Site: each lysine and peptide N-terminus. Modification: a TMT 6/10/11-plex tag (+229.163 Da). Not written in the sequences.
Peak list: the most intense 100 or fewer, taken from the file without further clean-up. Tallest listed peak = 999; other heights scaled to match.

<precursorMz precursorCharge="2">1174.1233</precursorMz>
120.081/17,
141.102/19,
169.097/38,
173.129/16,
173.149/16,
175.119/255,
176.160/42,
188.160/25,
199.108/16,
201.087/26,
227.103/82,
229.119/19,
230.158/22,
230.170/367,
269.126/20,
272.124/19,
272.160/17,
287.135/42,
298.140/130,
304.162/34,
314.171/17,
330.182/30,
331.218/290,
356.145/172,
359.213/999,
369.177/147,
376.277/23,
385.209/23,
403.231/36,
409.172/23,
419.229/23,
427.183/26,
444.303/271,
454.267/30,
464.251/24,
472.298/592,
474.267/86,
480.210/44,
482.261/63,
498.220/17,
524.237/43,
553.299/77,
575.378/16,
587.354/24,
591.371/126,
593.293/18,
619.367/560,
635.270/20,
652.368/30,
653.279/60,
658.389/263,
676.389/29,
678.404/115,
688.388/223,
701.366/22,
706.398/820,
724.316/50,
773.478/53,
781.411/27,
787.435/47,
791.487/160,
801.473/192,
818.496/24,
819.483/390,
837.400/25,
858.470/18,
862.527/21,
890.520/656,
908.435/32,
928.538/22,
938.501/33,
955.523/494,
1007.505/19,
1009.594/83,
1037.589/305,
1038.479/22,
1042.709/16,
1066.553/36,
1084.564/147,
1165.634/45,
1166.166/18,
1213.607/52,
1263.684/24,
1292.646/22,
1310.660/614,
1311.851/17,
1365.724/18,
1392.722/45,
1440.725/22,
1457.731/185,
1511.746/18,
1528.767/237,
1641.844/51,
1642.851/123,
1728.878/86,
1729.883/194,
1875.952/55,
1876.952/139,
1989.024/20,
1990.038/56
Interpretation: EIFSIAFPEEPAEALAVER (secure, 99%)
Modified residues: only the fixed ones | Calculated mass: 2346.2310 Da | Error: +0.4 ppm | Matched intensity: 88% | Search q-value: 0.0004 | Protein's organism: Canis lupus | Precursor neutral mass: 2346.232 Da
Matched peaks:
ion	m/z
b1	359.213
b4	706.398
b6	890.520
y12	1310.660
b2	472.298
b3	619.367
y9	955.523
b5	819.483
cleaved tag	230.170
b7	1037.589
a1	331.218
a2	444.303
y6	658.389
y1	175.119
y14	1528.767
b4-H2O	688.388
b5-H2O	801.473
y13	1457.731
int(PEE)	356.145
a5	791.487
int(PAEA)	369.177
y10	1084.564
int(EPA)	298.140
a3	591.371
a4	678.404
y16	1728.878
y4	474.267
a7	1009.594
int(PE)	227.103
int(PAEALA)	553.299
int(PAEAL)	482.261
int(PEEPAE)	653.279
y17	1875.952
y11	1213.607
y15	1641.844
y7	787.435
b10	1392.722
int(PEEPA)	524.237
y2-NH3	287.135
int(PA)	169.097
y3	403.231
y10-H2O	1066.553
y2	304.162
y9-NH3	938.501
int(AE)	201.087
int(EEPA)	427.183
y5	587.354
b9	1263.684
int(FSIA)	419.229
int(AEAL)	385.209
y12-H2O	1292.646
a6	862.527
y18	1989.024
int(VE)	229.119
int(AEA)	272.124
int(PA-CO)	141.102
y8	858.470
y14-NH3	1511.746
int(SIA)	272.160
int(EAL)	314.171
imm F	120.081
int(PE-CO)	199.108

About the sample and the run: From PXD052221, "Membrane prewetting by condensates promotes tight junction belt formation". The sample originates from Canis lupus familiaris. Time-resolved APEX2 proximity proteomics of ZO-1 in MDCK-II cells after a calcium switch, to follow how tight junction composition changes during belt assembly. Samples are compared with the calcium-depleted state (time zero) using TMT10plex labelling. Conditions of this sample: strain: MDCK-II. Digest: trypsin. Note that the instrument was Orbitrap Fusion Lumos.